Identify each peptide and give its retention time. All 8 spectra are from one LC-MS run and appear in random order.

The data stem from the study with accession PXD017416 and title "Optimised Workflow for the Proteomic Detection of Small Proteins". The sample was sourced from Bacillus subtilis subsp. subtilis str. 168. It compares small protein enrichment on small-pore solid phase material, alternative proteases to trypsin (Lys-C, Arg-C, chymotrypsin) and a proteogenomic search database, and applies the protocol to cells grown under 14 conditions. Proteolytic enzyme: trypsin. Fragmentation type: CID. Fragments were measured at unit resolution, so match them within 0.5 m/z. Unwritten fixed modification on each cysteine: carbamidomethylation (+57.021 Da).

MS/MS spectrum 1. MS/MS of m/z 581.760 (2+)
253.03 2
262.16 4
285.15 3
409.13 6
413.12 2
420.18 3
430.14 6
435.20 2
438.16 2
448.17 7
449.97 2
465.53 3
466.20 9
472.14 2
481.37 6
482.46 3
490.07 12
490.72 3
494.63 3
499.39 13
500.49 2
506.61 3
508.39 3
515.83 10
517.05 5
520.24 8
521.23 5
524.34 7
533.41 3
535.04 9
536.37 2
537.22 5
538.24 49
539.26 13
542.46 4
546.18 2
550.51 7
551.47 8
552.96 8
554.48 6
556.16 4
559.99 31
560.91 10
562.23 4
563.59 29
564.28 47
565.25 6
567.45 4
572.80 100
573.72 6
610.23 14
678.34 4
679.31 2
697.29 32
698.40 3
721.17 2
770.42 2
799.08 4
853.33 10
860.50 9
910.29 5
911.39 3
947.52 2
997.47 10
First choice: GGTSYSGSRGSF
Probability correct: 0.99
Matched peaks:
253.03 2 y2
262.16 4 n/a
285.15 3 b4-H2O
409.13 6 n/a
413.12 2 n/a
420.18 3 n/a
430.14 6 n/a
435.20 2 n/a
438.16 2 a5
448.17 7 n/a
449.97 2 n/a
465.53 3 n/a
466.20 9 b5 or y4
472.14 2 n/a
481.37 6 n/a
482.46 3 n/a
490.07 12 n/a
490.72 3 n/a
494.63 3 n/a
499.39 13 b11(2+)
500.49 2 n/a
506.61 3 n/a
508.39 3 n/a
515.83 10 y10-H2O(2+)
517.05 5 n/a
520.24 8 n/a
521.23 5 n/a
524.34 7 n/a
533.41 3 n/a
535.04 9 n/a
536.37 2 n/a
537.22 5 n/a
538.24 49 n/a
539.26 13 n/a
542.46 4 n/a
546.18 2 n/a
550.51 7 n/a
551.47 8 n/a
552.96 8 n/a
554.48 6 n/a
556.16 4 n/a
559.99 31 n/a
560.91 10 n/a
562.23 4 n/a
563.59 29 n/a
564.28 47 n/a
565.25 6 n/a
567.45 4 n/a
572.80 100 p-H2O(2+)
573.72 6 n/a
610.23 14 y6 or b7
678.34 4 n/a
679.31 2 n/a
697.29 32 y7
698.40 3 y7 13C
721.17 2 n/a
770.42 2 n/a
799.08 4 n/a
853.33 10 b9
860.50 9 y8
910.29 5 b10
911.39 3 b10 13C
947.52 2 n/a
997.47 10 b11
Eluted at 22.4 min

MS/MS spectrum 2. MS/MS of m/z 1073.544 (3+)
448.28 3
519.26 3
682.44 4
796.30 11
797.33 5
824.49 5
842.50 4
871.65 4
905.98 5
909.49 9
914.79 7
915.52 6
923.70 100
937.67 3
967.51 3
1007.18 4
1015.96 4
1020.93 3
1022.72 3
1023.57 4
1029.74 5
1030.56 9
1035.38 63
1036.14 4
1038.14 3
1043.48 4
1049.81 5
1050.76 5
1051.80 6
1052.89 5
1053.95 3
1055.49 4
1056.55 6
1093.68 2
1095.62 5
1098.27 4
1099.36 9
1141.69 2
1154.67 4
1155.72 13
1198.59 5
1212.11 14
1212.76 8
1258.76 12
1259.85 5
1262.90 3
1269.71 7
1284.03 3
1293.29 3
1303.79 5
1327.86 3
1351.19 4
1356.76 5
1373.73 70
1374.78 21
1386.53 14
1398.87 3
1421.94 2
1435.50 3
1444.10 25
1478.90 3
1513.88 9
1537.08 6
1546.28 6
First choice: DGIPGRVATVEYDPNRSANIALINYADGEK
Probability correct: 0.99
Matched peaks:
448.28 3 y4
519.26 3 y5
682.44 4 y6
796.30 11 y7
797.33 5 y7 13C
824.49 5 n/a
842.50 4 n/a
871.65 4 n/a
905.98 5 n/a
909.49 9 y8
914.79 7 n/a
915.52 6 n/a
923.70 100 y17(2+)
937.67 3 n/a
967.51 3 n/a
1007.18 4 b19(2+)
1015.96 4 n/a
1020.93 3 n/a
1022.72 3 y9
1023.57 4 n/a
1029.74 5 n/a
1030.56 9 n/a
1035.38 63 y29(3+)
1036.14 4 n/a
1038.14 3 n/a
1043.48 4 n/a
1049.81 5 n/a
1050.76 5 n/a
1051.80 6 n/a
1052.89 5 n/a
1053.95 3 n/a
1055.49 4 n/a
1056.55 6 n/a
1093.68 2 y10
1095.62 5 b11
1098.27 4 n/a
1099.36 9 b21(2+)
1141.69 2 n/a
1154.67 4 n/a
1155.72 13 b22(2+)
1198.59 5 n/a
1212.11 14 b23(2+)
1212.76 8 n/a
1258.76 12 b12
1259.85 5 b12 13C
1262.90 3 y23(2+)
1269.71 7 n/a
1284.03 3 n/a
1293.29 3 n/a
1303.79 5 n/a
1327.86 3 n/a
1351.19 4 n/a
1356.76 5 b13-NH3
1373.73 70 b13
1374.78 21 b13 13C
1386.53 14 b26(2+)
1398.87 3 n/a
1421.94 2 n/a
1435.50 3 n/a
1444.10 25 b27(2+)
1478.90 3 y14
1513.88 9 n/a
1537.08 6 n/a
1546.28 6 n/a
Eluted at 101.5 min

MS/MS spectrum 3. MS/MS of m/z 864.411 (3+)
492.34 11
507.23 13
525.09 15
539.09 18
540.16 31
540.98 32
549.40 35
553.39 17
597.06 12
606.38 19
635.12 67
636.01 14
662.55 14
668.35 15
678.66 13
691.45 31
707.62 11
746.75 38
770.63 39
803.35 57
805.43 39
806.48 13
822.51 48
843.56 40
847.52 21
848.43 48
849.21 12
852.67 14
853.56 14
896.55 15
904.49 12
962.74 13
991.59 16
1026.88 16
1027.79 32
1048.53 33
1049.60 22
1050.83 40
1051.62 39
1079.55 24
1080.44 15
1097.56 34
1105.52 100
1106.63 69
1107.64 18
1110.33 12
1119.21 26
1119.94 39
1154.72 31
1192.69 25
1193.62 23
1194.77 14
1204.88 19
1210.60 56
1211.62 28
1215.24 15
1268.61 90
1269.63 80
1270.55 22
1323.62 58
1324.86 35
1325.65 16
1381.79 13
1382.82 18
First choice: AIVAHCEDNSLIYGGSVHEGTFSK
Probability correct: 0.99
Matched peaks:
492.34 11 b5
507.23 13 n/a
525.09 15 n/a
539.09 18 n/a
540.16 31 n/a
540.98 32 n/a
549.40 35 b10(2+)
553.39 17 y11(2+)
597.06 12 n/a
606.38 19 n/a
635.12 67 y12(2+)
636.01 14 n/a
662.55 14 b12(2+)
668.35 15 y6
678.66 13 n/a
691.45 31 y13(2+)
707.62 11 n/a
746.75 38 y20(3+)
770.63 39 n/a
803.35 57 y22(3+)
805.43 39 y7
806.48 13 y7 13C
822.51 48 n/a
843.56 40 n/a
847.52 21 n/a
848.43 48 y16(2+)
849.21 12 n/a
852.67 14 n/a
853.56 14 n/a
896.55 15 b8
904.49 12 y8
962.74 13 b18(2+)
991.59 16 y9
1026.88 16 b19(2+)
1027.79 32 n/a
1048.53 33 y10
1049.60 22 y10 13C
1050.83 40 y19(2+)
1051.62 39 n/a
1079.55 24 b10-H2O
1080.44 15 n/a
1097.56 34 b10
1105.52 100 y11
1106.63 69 y11 13C
1107.64 18 n/a
1110.33 12 n/a
1119.21 26 y20(2+)
1119.94 39 n/a
1154.72 31 y21(2+)
1192.69 25 n/a
1193.62 23 n/a
1194.77 14 n/a
1204.88 19 n/a
1210.60 56 b11
1211.62 28 b11 13C
1215.24 15 n/a
1268.61 90 y12
1269.63 80 y12 13C
1270.55 22 n/a
1323.62 58 b12
1324.86 35 n/a
1325.65 16 n/a
1381.79 13 y13
1382.82 18 n/a
Eluted at 65.3 min

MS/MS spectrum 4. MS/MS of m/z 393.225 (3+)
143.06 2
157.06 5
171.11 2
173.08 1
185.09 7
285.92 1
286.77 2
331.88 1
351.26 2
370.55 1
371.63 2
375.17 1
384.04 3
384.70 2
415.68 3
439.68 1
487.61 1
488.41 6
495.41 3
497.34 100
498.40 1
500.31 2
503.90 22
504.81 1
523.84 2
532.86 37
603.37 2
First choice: LAYEEGRLVK
Probability correct: 0.99
Matched peaks:
143.06 2 n/a
157.06 5 a2
171.11 2 n/a
173.08 1 n/a
185.09 7 b2
285.92 1 n/a
286.77 2 y5(2+)
331.88 1 n/a
351.26 2 n/a
370.55 1 n/a
371.63 2 n/a
375.17 1 n/a
384.04 3 n/a
384.70 2 n/a
415.68 3 y7(2+)
439.68 1 n/a
487.61 1 n/a
488.41 6 y8-H2O(2+)
495.41 3 n/a
497.34 100 y8(2+) or y4-H2O
498.40 1 n/a
500.31 2 n/a
503.90 22 n/a
504.81 1 n/a
523.84 2 n/a
532.86 37 y9(2+)
603.37 2 n/a
Eluted at 39.4 min

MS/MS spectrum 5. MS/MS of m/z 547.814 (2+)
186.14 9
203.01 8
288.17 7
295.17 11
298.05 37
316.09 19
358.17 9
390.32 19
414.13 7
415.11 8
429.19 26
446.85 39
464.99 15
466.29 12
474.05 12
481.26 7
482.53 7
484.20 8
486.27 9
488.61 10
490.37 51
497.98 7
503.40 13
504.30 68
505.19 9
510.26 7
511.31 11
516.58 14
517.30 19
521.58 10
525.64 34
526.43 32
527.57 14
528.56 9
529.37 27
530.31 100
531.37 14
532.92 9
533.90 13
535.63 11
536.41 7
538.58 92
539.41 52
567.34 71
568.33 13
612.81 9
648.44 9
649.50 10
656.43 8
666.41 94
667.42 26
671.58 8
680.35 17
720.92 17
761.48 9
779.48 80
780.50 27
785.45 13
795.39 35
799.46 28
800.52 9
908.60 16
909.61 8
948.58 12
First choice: DSILVTRYK
Probability correct: 0.99
Matched peaks:
186.14 9 n/a
203.01 8 b2
288.17 7 a3
295.17 11 n/a
298.05 37 b3-H2O
316.09 19 b3
358.17 9 n/a
390.32 19 y6(2+)
414.13 7 n/a
415.11 8 n/a
429.19 26 b4
446.85 39 y7(2+)
464.99 15 n/a
466.29 12 y3
474.05 12 n/a
481.26 7 y8-H2O(2+)
482.53 7 n/a
484.20 8 n/a
486.27 9 n/a
488.61 10 n/a
490.37 51 y8(2+)
497.98 7 n/a
503.40 13 n/a
504.30 68 n/a
505.19 9 n/a
510.26 7 b5-H2O
511.31 11 n/a
516.58 14 n/a
517.30 19 n/a
521.58 10 n/a
525.64 34 n/a
526.43 32 n/a
527.57 14 n/a
528.56 9 n/a
529.37 27 n/a
530.31 100 n/a
531.37 14 n/a
532.92 9 n/a
533.90 13 n/a
535.63 11 n/a
536.41 7 n/a
538.58 92 p-H2O(2+)
539.41 52 n/a
567.34 71 y4
568.33 13 y4 13C
612.81 9 n/a
648.44 9 n/a
649.50 10 n/a
656.43 8 n/a
666.41 94 y5
667.42 26 y5 13C
671.58 8 n/a
680.35 17 n/a
720.92 17 n/a
761.48 9 y6-H2O
779.48 80 y6
780.50 27 y6 13C
785.45 13 b7
795.39 35 n/a
799.46 28 n/a
800.52 9 n/a
908.60 16 n/a
909.61 8 n/a
948.58 12 b8
Eluted at 44.5 min

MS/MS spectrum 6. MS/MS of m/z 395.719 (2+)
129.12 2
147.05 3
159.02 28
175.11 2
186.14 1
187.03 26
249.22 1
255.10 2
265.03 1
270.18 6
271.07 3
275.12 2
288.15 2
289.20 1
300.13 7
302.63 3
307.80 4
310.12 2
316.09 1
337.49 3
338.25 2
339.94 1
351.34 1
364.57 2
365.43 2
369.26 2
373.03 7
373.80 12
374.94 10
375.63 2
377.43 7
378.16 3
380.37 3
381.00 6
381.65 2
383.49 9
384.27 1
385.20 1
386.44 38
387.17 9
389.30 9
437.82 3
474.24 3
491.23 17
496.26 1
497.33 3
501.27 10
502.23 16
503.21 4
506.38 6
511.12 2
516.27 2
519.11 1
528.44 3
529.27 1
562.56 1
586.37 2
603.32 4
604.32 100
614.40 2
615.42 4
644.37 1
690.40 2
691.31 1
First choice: SVLSEQK
Probability correct: 0.90
Matched peaks:
129.12 2 n/a
147.05 3 y1
159.02 28 a2
175.11 2 n/a
186.14 1 n/a
187.03 26 b2
249.22 1 n/a
255.10 2 n/a
265.03 1 n/a
270.18 6 n/a
271.07 3 n/a
275.12 2 n/a
288.15 2 n/a
289.20 1 n/a
300.13 7 b3
302.63 3 y5(2+)
307.80 4 n/a
310.12 2 n/a
316.09 1 n/a
337.49 3 n/a
338.25 2 n/a
339.94 1 n/a
351.34 1 n/a
364.57 2 n/a
365.43 2 n/a
369.26 2 n/a
373.03 7 n/a
373.80 12 n/a
374.94 10 n/a
375.63 2 n/a
377.43 7 n/a
378.16 3 n/a
380.37 3 n/a
381.00 6 n/a
381.65 2 n/a
383.49 9 n/a
384.27 1 n/a
385.20 1 n/a
386.44 38 p-H2O(2+)
387.17 9 n/a
389.30 9 n/a
437.82 3 n/a
474.24 3 y4-NH3
491.23 17 y4
496.26 1 n/a
497.33 3 n/a
501.27 10 n/a
502.23 16 n/a
503.21 4 n/a
506.38 6 n/a
511.12 2 n/a
516.27 2 n/a
519.11 1 n/a
528.44 3 n/a
529.27 1 n/a
562.56 1 n/a
586.37 2 y5-H2O
603.32 4 n/a
604.32 100 y5
614.40 2 n/a
615.42 4 n/a
644.37 1 n/a
690.40 2 n/a
691.31 1 n/a
Eluted at 15.1 min

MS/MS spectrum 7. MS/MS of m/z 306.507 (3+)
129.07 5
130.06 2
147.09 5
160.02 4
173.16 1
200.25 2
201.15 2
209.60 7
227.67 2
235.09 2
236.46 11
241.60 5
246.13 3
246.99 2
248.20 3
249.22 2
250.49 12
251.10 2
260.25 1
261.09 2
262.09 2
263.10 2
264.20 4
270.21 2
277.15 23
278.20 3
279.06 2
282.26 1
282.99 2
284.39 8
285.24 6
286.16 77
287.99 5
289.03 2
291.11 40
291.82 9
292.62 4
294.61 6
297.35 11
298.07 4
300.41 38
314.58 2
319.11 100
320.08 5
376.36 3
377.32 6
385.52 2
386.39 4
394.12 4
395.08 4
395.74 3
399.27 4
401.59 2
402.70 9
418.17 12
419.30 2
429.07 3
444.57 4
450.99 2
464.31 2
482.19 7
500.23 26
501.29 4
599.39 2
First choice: IRETVGDK
Probability correct: 0.99
Matched peaks:
129.07 5 y1-H2O
130.06 2 n/a
147.09 5 y1
160.02 4 n/a
173.16 1 n/a
200.25 2 n/a
201.15 2 n/a
209.60 7 y4(2+)
227.67 2 n/a
235.09 2 n/a
236.46 11 n/a
241.60 5 n/a
246.13 3 n/a
246.99 2 n/a
248.20 3 n/a
249.22 2 n/a
250.49 12 b4(2+)
251.10 2 n/a
260.25 1 n/a
261.09 2 n/a
262.09 2 y2
263.10 2 n/a
264.20 4 n/a
270.21 2 n/a
277.15 23 n/a
278.20 3 n/a
279.06 2 n/a
282.26 1 n/a
282.99 2 n/a
284.39 8 n/a
285.24 6 n/a
286.16 77 n/a
287.99 5 n/a
289.03 2 n/a
291.11 40 b5-H2O(2+)
291.82 9 n/a
292.62 4 n/a
294.61 6 n/a
297.35 11 n/a
298.07 4 n/a
300.41 38 n/a
314.58 2 n/a
319.11 100 y3
320.08 5 n/a
376.36 3 n/a
377.32 6 n/a
385.52 2 n/a
386.39 4 n/a
394.12 4 n/a
395.08 4 n/a
395.74 3 n/a
399.27 4 b3
401.59 2 n/a
402.70 9 y7(2+)
418.17 12 y4
419.30 2 y4 13C
429.07 3 n/a
444.57 4 n/a
450.99 2 n/a
464.31 2 n/a
482.19 7 n/a
500.23 26 b4
501.29 4 b4 13C
599.39 2 n/a
Eluted at 11.0 min

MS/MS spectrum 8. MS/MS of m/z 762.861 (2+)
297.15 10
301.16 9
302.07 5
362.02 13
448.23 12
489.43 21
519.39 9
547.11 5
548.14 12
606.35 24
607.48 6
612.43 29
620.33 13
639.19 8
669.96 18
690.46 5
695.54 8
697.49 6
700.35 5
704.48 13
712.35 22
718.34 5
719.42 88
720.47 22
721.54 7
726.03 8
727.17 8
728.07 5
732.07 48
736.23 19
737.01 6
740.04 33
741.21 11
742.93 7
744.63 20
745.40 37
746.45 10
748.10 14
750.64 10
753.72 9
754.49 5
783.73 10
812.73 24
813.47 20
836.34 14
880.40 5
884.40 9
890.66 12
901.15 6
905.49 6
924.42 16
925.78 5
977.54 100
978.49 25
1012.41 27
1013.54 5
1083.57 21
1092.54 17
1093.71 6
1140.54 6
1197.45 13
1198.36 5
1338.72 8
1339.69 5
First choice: SVDMDPIFMERGK
Probability correct: 0.99
Matched peaks:
297.15 10 n/a
301.16 9 n/a
302.07 5 n/a
362.02 13 n/a
448.23 12 n/a
489.43 21 y4 or y8(2+)
519.39 9 n/a
547.11 5 y9(2+)
548.14 12 b5
606.35 24 n/a
607.48 6 n/a
612.43 29 y10(2+)
620.33 13 y5
639.19 8 n/a
669.96 18 y11(2+)
690.46 5 n/a
695.54 8 n/a
697.49 6 n/a
700.35 5 n/a
704.48 13 n/a
712.35 22 n/a
718.34 5 n/a
719.42 88 y12(2+)
720.47 22 n/a
721.54 7 n/a
726.03 8 n/a
727.17 8 n/a
728.07 5 n/a
732.07 48 n/a
736.23 19 n/a
737.01 6 n/a
740.04 33 n/a
741.21 11 n/a
742.93 7 n/a
744.63 20 n/a
745.40 37 n/a
746.45 10 n/a
748.10 14 n/a
750.64 10 n/a
753.72 9 p-H2O(2+)
754.49 5 n/a
783.73 10 n/a
812.73 24 n/a
813.47 20 n/a
836.34 14 n/a
880.40 5 y7
884.40 9 n/a
890.66 12 n/a
901.15 6 n/a
905.49 6 b8
924.42 16 n/a
925.78 5 n/a
977.54 100 y8
978.49 25 y8 13C
1012.41 27 n/a
1013.54 5 n/a
1083.57 21 n/a
1092.54 17 y9
1093.71 6 y9 13C
1140.54 6 n/a
1197.45 13 n/a
1198.36 5 n/a
1338.72 8 y11
1339.69 5 y11 13C
Eluted at 78.5 min